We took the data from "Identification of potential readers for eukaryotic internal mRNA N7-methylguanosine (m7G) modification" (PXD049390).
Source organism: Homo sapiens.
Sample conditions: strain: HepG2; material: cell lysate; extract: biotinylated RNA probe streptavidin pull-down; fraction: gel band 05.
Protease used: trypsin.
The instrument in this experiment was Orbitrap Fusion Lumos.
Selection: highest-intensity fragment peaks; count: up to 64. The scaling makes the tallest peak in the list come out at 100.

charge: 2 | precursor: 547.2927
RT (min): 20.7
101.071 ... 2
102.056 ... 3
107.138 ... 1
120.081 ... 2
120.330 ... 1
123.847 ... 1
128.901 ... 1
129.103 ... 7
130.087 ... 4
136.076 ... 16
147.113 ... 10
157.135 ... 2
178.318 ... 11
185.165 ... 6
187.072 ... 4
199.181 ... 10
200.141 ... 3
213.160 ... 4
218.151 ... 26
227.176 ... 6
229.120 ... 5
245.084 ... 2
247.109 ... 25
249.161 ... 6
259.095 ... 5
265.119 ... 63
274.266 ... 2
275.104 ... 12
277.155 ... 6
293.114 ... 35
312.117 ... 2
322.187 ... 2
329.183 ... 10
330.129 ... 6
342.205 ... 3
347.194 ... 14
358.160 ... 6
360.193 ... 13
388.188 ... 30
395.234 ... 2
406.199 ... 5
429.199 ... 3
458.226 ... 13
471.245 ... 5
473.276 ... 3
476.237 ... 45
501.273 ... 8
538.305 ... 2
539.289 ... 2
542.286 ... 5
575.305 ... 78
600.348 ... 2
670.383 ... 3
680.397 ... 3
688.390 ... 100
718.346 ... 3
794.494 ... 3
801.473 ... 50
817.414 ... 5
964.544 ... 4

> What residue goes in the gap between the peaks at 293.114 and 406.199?
The observed gap, 113.085, agrees with the residue mass of leucine or isoleucine (L/I), 113.084.

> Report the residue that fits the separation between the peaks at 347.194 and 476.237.
The spacing of 129.043 matches glutamate (E), whose residue mass is 129.043.

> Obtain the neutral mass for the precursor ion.
1092.571 Da. Working: subtract the proton mass 1.00728 from the m/z, then multiply by 2.

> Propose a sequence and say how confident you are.
EYILVEEAK [very high, 99%]

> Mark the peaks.
688.390	y6
575.305	y5
265.119	a2
801.473	y7
476.237	y4
293.114	b2
388.188	b3-H2O
218.151	y2
136.076	immonium Y
347.194	y3
458.226	y4-H2O
275.104	b2-H2O
147.113	y1
329.183	y3-H2O
199.181	internal IL-CO
501.273	b4-H2O
129.103	y1-H2O
249.161	internal YI-CO
277.155	internal YI
358.160	internal VEE
185.165	internal LV-CO
330.129	internal EEA
227.176	internal IL
471.245	internal LVEE
229.120	internal VE
259.095	internal EE
406.199	b3
964.544	y8
213.160	internal LV
130.087	y1-NH3
670.383	y6-H2O
429.199	internal VEEA
200.141	y2-H2O
102.056	a1
342.205	internal LVE
600.348	b5-H2O
312.117	internal EEA-H2O

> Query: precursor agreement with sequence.
We calculate m/z 547.2924, so the error is +0.5 ppm.

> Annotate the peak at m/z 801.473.
The ion at m/z 801.473 is y7, corresponding to the last 7 residues (ILVEEAK), charge 1+.